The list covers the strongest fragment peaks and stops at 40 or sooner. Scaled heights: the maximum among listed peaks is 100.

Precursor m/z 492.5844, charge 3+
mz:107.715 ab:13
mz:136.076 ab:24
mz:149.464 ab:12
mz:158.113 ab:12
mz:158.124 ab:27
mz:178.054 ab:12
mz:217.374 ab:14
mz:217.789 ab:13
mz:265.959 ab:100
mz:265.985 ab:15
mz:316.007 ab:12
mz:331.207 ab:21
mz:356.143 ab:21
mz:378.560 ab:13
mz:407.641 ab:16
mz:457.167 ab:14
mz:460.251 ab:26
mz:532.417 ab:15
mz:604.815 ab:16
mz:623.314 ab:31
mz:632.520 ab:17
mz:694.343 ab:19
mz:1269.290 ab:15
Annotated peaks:
ion	m/z
Y immonium	136.076
y3	331.207
int PEE	356.143
y4	460.251
y5	623.314
y6	694.343
Best match: EAPEELLAYEGVR (90%)
PTMs: none; Calculated mass: 1474.7304 Da; Intensity explained: 30%; Cleavages seen: 4 of 12; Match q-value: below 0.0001; From protein: Transducin beta-like protein 3 (TBL3, Q12788); Residues: 742-754; Organism: Homo sapiens; Neutral mass: 1474.731 Da; Order not fixed by the main ion series: E1-L7, G11-R13

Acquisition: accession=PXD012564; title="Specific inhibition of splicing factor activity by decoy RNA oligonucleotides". Source species: Homo sapiens. The sample was digested using trypsin. Data acquired on Q Exactive. Charge deconvolution was applied to those fragments whose charge was readable.